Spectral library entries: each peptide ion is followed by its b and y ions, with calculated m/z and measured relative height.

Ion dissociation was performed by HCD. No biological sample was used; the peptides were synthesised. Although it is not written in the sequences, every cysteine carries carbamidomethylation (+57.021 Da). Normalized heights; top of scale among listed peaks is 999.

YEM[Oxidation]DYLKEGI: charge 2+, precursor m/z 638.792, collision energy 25
132.102	210	y1+
189.123	320	y2+
293.113	999	b2+
318.166	160	y3+
440.149	300	b3+
446.261	829	y4+
480.213	10	b7++
492.739	559	y8++
544.734	150	b8++
555.176	230	b4+
557.260	210	y9++
559.345	519	y5+
573.245	220	b9++
718.239	190	b5+
722.408	270	y6+
831.323	200	b6+
837.435	410	y7+
959.418	40	b7+
984.471	729	y8+
1088.460	120	b8+
1113.513	120	y9+
1145.482	90	b9+

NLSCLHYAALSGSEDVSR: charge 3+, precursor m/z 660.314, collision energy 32
175.119	190	y1+
228.134	240	b2+
262.151	80	y2+
315.166	40	b3+
361.219	190	y3+
476.246	220	y4+
480.224	30	b8++
605.289	210	y5+
692.321	290	y6+
696.331	170	y13++
725.340	80	b6+
749.342	739	y7+
832.888	30	y15++
836.374	999	y8+
876.404	549	y16++
888.403	110	b7+
949.458	280	y9+
959.440	130	b8+
1020.496	300	y10+
1030.477	400	b9+
1091.533	350	y11+
1254.596	310	y12+
1391.655	40	y13+

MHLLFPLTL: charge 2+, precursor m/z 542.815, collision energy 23
132.102	260	y1+
233.150	999	y2+
269.107	100	b2+
370.202	360	b6++
382.191	130	b3+
426.744	100	b7++
443.286	300	y4+
477.267	440	b8++
495.275	220	b4+
590.355	50	y5+
642.343	779	b5+
739.396	100	b6+
852.480	959	b7+
953.528	210	b8+

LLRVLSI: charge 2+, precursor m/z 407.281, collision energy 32
132.102	959	y1+
219.134	809	y2+
227.175	110	b2+
383.277	440	b3+
482.345	599	b4+
587.388	849	y5+
595.429	909	b5+
682.461	999	b6+
700.472	779	y6+

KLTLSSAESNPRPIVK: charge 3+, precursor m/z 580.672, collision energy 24
147.113	160	y1+
242.186	111	b2+
246.181	37	y2+
343.234	37	b3+
355.240	25	y6++
455.777	148	y8++
456.318	37	y4+
520.298	12	y9++
555.817	37	y10++
599.333	86	y11++
642.849	333	y12++
699.391	185	y13++
709.472	62	y6+
747.917	136	b14++
749.915	999	y14++
797.452	395	b15++
806.457	641	y15++
830.462	49	b8+
910.547	25	y8+
917.494	25	b9+
1039.589	12	y9+

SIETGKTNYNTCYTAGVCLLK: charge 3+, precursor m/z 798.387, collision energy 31
147.113	280	y1+
201.123	999	b2+
260.197	220	y2+
330.166	190	b3+
373.281	140	y3+
416.214	30	b8++
431.214	110	b4+
488.235	30	b5+
533.312	380	y4+
554.767	40	b10++
605.291	140	b11++
616.330	30	b6+
632.380	120	y5+
689.401	739	y6+
717.378	60	b7+
760.439	639	y7+
831.421	110	b8+
861.486	989	y8+
889.416	20	y15++
981.974	130	y17++
994.484	150	b9+
1024.550	649	y9+
1032.498	140	y18++
1097.019	270	y19++
1108.527	120	b10+
1184.580	290	y10+
1209.575	70	b11+
1285.628	140	y11+
1369.605	30	b12+
1399.671	70	y12+
1562.734	50	y13+
1777.825	30	y15+

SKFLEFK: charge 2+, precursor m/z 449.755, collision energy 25
147.113	70	y1+
216.134	270	b2+
294.181	310	y2+
363.203	80	b3+
406.239	120	y6++
423.224	60	y3+
476.287	20	b4+
536.308	170	y4+
605.329	90	b5+
683.376	999	y5+
752.398	40	b6+

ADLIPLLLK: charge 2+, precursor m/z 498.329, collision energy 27
147.113	10	y1+
187.071	110	b2+
260.197	30	y2+
292.213	40	y5++
300.155	410	b3+
373.281	30	y3+
413.239	40	b4+
583.418	999	y5+
696.502	210	y6+
809.586	170	y7+
924.613	40	y8+

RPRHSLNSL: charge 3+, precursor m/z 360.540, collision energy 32
110.071	90	H immonium
132.102	310	y1+
219.134	140	y2+
254.161	60	b2+
274.164	160	b4++
317.680	400	b5++
374.222	340	b6++
410.262	70	b3+
431.244	999	b7++
474.760	120	b8++

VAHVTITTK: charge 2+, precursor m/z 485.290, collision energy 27
147.113	110	y1+
171.113	50	b2+
248.160	60	y2+
308.172	210	b3+
349.208	40	y3+
400.237	999	y7++
407.240	70	b4+
435.756	360	y8++
462.292	20	y4+
508.288	30	b5+
563.340	200	y5+
621.372	30	b6+
662.408	260	y6+
722.420	20	b7+
799.467	120	y7+
870.504	40	y8+

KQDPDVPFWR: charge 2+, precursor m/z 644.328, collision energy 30
175.119	60	y1+
257.161	80	b2+
361.198	10	y2+
372.188	320	b3+
458.737	40	y7++
580.280	20	y9++
584.267	60	b5+
605.319	290	y4+
683.336	50	b6+
704.388	430	y5+
819.415	40	y6+
916.468	999	y7+
1031.495	360	y8+
1159.553	170	y9+

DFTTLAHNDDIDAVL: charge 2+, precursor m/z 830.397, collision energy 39
132.102	200	y1+
231.170	490	y2+
263.103	979	b2+
364.150	300	b3+
465.198	100	b4+
649.319	170	b6+
786.378	280	b7+
900.421	190	b8+
1015.448	240	b9+
1130.475	999	b10+
1243.559	150	b11+
1358.586	549	b12+
1429.623	130	b13+

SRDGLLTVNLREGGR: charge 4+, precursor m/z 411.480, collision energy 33
175.119	60	y1+
244.140	70	b2+
289.162	60	y3+
344.198	40	y6++
359.167	110	b3+
372.206	10	b7++
401.220	220	y7++
416.189	140	b4+
418.204	50	y4+
450.754	310	y8++
501.278	999	y9++
529.273	350	b5+
557.820	150	y10++
614.362	50	y11++
642.357	50	b6+
743.405	20	b7+